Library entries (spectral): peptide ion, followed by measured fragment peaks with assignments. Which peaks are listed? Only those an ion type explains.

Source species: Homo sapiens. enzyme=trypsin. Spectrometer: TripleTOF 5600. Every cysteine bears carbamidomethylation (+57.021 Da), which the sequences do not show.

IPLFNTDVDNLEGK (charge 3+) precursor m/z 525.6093
86.098 879 imm(L/I)
211.147 408 b2
315.167 534 y3-H2O
333.174 412 y3
446.270 530 y4
560.305 416 y5
585.340 431 b5
675.341 918 y6
774.407 620 y7
783.403 367 b7-H2O
801.420 999 b7
889.411 367 y8
Posterior probability: 0.99

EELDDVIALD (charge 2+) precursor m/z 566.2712
86.097 999 imm(L/I)
247.125 451 y2
354.165 198 b3-H2O
487.200 176 b4
584.219 396 b5-H2O
602.225 285 b5
683.281 331 b6-H2O
701.304 870 b6
814.373 464 b7
885.431 460 b8
Posterior probability: 0.99

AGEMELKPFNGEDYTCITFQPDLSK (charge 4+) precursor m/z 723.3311
86.096 392 imm(L/I)
120.079 268 imm(F)
136.077 275 imm(Y)
213.088 191 internal PD
215.138 260 internal IT
221.126 176 internal TF-CO
234.146 175 y2
249.123 151 internal TF
258.107 387 b3
261.092 145 internal EM
359.171 154 internal PFN
462.258 152 y4
500.181 151 b5-H2O
518.190 144 b5
559.315 999 y5
631.264 251 b6
669.359 176 y6-H2O
670.343 443 y6-NH3
687.358 197 y6
759.359 135 b7
834.426 329 y7
935.486 835 y8
1048.573 146 y9
1208.575 143 y10
1303.593 159 b12
Posterior probability: 0.99